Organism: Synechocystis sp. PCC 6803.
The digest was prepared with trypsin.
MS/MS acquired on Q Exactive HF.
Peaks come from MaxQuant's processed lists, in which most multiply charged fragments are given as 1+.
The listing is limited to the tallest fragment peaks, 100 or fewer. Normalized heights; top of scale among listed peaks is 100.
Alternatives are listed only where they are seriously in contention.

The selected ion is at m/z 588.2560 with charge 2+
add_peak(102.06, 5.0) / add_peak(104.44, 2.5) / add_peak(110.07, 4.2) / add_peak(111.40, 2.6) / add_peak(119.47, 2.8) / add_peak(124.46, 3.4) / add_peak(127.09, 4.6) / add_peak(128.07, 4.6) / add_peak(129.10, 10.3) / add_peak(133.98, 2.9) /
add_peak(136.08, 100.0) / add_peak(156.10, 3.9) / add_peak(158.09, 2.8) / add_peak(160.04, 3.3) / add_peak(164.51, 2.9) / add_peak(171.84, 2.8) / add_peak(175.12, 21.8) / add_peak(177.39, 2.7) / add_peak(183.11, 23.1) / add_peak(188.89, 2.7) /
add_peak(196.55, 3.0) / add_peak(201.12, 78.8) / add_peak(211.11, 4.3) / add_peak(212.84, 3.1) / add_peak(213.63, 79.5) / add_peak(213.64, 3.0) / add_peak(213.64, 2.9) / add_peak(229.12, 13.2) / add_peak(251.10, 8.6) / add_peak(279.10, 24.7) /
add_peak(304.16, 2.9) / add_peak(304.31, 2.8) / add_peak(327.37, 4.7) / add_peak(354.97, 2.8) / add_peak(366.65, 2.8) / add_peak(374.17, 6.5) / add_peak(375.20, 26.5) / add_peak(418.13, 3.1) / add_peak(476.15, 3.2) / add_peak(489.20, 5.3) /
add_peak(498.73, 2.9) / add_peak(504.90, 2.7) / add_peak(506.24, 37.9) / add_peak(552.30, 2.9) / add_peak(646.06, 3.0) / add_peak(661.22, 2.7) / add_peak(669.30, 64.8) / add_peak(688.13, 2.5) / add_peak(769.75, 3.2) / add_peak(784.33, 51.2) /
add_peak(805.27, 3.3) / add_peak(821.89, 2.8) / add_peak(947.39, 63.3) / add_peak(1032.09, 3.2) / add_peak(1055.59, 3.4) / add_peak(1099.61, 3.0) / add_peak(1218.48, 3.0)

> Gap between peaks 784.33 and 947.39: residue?
The gap amounts to 163.06; the matching residue is tyrosine (Y) at residue mass 163.06.

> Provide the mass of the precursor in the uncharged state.
1174.497 Da, the result of (m/z minus 1.00728) times 2.

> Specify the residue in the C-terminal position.
It is arginine (R).

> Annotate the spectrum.
175.12,y(1)
304.16,y(2)
375.20,y(3)
506.24,y(4)
669.30,y(5)
784.33,y(6)
947.39,y(7)
229.12,b(2)
158.09,y(1)-NH3
211.11,b(2)-H2O
374.17,b(3)-H2O
489.20,b(4)-H2O
102.06,a(1)
201.12,a(2)
251.10,YD-CO internal
279.10,YD internal
136.08,imm. Y

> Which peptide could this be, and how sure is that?
EVYDYMAER
Confidence in the match: very high
Could also be: none